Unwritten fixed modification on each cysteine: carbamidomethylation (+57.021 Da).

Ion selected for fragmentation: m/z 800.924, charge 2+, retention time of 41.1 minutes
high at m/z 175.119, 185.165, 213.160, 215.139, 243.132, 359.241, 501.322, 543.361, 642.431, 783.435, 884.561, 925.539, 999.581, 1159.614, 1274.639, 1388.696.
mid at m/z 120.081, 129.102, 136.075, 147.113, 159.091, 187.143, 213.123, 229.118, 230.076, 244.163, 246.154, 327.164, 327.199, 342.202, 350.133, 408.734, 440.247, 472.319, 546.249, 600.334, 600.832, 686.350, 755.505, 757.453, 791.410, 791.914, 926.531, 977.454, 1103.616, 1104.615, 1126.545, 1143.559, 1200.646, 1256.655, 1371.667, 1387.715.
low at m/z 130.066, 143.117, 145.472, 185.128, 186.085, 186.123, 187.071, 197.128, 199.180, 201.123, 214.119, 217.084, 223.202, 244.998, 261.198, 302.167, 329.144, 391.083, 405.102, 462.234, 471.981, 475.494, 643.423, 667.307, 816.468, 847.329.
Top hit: IVNDCDELVAIIAR, very strong, 99%
Monoisotopic mass: 1599.8290 Da; Matched intensity: 54%; Bonds covered: 12 of 13; From protein: Inosine-5'-monophosphate dehydrogenase 1 (IMPDH1, P20839); Organism: Homo sapiens; Measured neutral mass: 1599.833 Da
Fragment matches:
  175.119 y1
  246.154 y2
  359.241 y3
  472.319 y4
  543.361 y5
  642.431 y6
  755.505 y7
  884.561 y8
  999.581 y9
  1159.614 y10
  1274.639 y11
  1388.696 y12
  213.160 b2
  327.199 b3
  1371.667 y12-NH3
  185.165 a2
  791.914 precursor-H2O 2+
  185.128 int. AI
  186.123 int. VN-CO
  214.119 int. VN
  215.139 int. EL-CO
  230.076 int. ND
  243.132 int. EL
  329.144 int. VND
  342.202 int. ELV

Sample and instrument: Taxonomy: Homo sapiens. Sample conditions: run type: fraction series; strain: MHCC97H; material: cells; health: hepatocellular carcinoma; method: Q Exactive, data-dependent LC-MS/MS; fraction: fraction 8. Which fragmentation method? HCD.